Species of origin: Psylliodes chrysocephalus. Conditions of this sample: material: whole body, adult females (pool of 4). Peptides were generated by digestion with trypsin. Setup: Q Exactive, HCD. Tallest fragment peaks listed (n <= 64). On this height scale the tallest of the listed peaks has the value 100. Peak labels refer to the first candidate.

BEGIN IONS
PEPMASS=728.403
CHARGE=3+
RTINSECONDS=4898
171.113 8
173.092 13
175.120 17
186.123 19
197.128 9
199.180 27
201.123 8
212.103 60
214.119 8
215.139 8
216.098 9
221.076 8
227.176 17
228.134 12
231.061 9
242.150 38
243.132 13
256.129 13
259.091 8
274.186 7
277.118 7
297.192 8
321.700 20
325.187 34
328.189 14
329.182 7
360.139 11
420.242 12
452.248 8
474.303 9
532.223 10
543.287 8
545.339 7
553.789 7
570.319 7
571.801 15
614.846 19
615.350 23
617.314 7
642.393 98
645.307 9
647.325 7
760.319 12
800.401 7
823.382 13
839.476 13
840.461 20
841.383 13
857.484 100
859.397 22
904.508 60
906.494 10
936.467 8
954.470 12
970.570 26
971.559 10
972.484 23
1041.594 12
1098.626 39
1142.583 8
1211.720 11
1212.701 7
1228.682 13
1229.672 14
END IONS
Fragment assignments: 171.113 is internal LG; 173.092 is b2; 175.120 is y1; 199.180 is internal LL-CO; 201.123 is internal TV; 215.139 is internal EI-CO; 216.098 is internal QS; 227.176 is internal LL; 242.150 is internal LQ; 243.132 is internal EI; 256.129 is b3-H2O; 259.091 is internal EE; 274.186 is y2; 321.700 is y6²⁺; 328.189 is internal IDV; 329.182 is internal LQS; 360.139 is internal TEE; 420.242 is y8-H2O²⁺; 474.303 is y4; 532.223 is b5; 545.339 is y5; 617.314 is a6; 642.393 is y6; 645.307 is b6; 839.476 is y8-H2O; 840.461 is y8-NH3; 841.383 is b8-H2O; 857.484 is y8; 859.397 is b8; 954.470 is b9-H2O; 970.570 is y9; 972.484 is b9; 1041.594 is y10; 1098.626 is y11; 1142.583 is b11; 1211.720 is y12
Ranking:
  ATTEEIDVLLGALQSPATVVR | almost certain
Monoisotopic mass: 2182.1845 Da
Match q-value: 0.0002
Protein: TOG domain-containing protein (PSYICH_LOCUS787, A0A9P0G645)
Residues whose order the peaks leave open: A1-T2, T3-E5, D7-V8, Q14-S15, T18-V19